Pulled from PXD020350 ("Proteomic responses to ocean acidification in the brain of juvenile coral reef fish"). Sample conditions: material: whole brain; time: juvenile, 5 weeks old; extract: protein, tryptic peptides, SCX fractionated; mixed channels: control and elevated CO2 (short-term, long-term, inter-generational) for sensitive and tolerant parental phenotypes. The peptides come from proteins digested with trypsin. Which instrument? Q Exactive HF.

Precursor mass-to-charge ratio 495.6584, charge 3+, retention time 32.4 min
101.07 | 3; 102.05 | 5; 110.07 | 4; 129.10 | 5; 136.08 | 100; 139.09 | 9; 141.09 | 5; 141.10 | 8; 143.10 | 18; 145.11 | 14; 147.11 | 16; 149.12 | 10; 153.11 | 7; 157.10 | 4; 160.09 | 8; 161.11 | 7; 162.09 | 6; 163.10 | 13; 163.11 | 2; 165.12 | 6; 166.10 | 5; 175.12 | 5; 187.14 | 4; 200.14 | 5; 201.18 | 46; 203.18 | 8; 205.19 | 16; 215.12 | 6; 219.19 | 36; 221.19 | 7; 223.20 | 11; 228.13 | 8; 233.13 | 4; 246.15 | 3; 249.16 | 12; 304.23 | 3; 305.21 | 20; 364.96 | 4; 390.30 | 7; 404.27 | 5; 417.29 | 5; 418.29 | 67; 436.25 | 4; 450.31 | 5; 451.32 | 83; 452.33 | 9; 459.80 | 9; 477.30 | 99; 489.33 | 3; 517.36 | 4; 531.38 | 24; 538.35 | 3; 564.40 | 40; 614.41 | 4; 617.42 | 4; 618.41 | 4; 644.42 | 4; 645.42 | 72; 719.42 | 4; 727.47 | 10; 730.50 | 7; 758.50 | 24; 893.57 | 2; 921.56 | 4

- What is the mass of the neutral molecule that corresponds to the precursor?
  A neutral mass of 1483.953 Da follows from (m/z − 1.00728) × 3.

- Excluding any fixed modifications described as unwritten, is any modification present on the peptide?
  Yes, an iTRAQ 8-plex tag on the N-terminus and an iTRAQ 8-plex tag on K7.

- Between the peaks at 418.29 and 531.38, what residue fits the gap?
  The difference is 113.09, which corresponds to leucine or isoleucine (L/I), residue mass 113.08.

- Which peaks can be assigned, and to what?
    451.32 y1
  564.40 y2
  418.29 b1
  531.38 b2
  645.42 b3
  758.50 b4
  921.56 b5
  390.30 a1
  617.42 a3
  893.57 a5
  200.14 int. LN-CO
  228.13 int. LN
  136.08 immonium Y
  305.21 whole tag

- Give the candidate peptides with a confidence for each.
  [+304.2054]-LLNLYIK[+304.2054] [99%]

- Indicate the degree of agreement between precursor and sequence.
  m/z calculated: 495.6602. Resulting error: -3.6 ppm.

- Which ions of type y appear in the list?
  y1 and y2.

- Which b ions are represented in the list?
  b1, b2, b3, b4 and b5.

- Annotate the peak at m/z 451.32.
  Identity of m/z 451.32: y1 - the last residue (K), charge 1+.